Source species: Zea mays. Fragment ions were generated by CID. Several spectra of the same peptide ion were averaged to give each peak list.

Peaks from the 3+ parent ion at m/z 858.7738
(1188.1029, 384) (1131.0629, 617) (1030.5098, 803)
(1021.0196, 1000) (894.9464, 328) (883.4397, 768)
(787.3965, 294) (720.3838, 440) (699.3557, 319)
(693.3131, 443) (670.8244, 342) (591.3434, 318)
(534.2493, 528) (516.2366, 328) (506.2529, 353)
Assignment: EAIGYPRPPPGVYFFYEFSPIK
Est. probability: 0.90
Other possibilities: nothing close
PTMs: none | Chemical formula: C128H176N26O31 | Monoisotopic mass: 2573.2995 Da | Matched intensity: 84%
Identified fragments: 1021.02 [y17++], 1030.51 [y8+], 883.44 [y7+], 1131.06 [y19++], 534.25 [b5+], 720.38 [y6+], 506.25 [a5+], 670.82 [y10++], 516.24 [b5-H2O+], 699.36 [b13++], 591.34 [y5+], 787.40 [b7+]